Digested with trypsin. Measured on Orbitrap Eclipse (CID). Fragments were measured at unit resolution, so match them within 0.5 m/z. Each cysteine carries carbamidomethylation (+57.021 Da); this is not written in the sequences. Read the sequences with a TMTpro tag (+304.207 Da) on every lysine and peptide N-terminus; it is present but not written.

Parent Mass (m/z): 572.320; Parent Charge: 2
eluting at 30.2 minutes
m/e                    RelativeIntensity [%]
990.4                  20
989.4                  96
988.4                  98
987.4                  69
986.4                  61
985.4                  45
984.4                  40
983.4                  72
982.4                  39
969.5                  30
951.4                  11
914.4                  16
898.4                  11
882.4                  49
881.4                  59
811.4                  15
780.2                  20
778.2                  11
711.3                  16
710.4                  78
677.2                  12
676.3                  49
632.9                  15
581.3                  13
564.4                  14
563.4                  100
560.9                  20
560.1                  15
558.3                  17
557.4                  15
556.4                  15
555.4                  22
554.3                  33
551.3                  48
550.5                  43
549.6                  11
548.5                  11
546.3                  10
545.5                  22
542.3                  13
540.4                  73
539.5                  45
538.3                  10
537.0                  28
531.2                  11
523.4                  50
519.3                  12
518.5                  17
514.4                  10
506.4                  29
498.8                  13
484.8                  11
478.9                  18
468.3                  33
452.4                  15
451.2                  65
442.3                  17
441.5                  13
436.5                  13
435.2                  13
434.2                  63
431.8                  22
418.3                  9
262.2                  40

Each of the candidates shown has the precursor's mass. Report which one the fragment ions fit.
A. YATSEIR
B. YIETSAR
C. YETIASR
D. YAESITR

Selected: B, YIETSAR. b and y ions matched: 4 for A, 9 for B, 6 for C and 4 for D.

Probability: 0.99
Fragment matches: 710.4 = b3+; 434.2 = y4+; 676.3 = y6+; 468.3 = b1+; 969.5 = b6+; 711.3 = b3+ M+1; 811.4 = b4+; 435.2 = y4+ M+1; 581.3 = b2+; 677.2 = y6+ M+1; 951.4 = b6-H2O+; 898.4 = b5+